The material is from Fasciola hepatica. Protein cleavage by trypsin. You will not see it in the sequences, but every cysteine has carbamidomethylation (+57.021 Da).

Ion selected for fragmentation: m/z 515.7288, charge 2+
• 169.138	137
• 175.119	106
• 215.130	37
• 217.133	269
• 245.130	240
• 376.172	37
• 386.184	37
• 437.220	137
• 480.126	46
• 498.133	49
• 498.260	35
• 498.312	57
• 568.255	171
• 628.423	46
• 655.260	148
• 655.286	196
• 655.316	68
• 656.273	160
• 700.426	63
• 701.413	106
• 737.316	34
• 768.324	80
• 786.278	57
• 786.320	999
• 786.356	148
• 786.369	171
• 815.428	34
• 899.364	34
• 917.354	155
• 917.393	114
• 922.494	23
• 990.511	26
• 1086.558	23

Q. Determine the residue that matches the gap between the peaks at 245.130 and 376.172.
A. Spacing 131.042 -> methionine (M), residue mass 131.040.

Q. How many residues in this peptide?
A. 8 residues.

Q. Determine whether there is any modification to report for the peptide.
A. Negative.

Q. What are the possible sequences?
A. LMMSMFDR
Match confidence: almost certain, 99%

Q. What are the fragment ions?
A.
175.119  y1
437.220  y3
568.255  y4
655.286  y5
786.320  y6
917.354  y7
245.130  b2
376.172  b3
768.324  y6-H2O
899.364  y7-H2O
217.133  a2

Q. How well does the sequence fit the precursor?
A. Referenced to the computed m/z of 515.7296, the error is -1.5 ppm.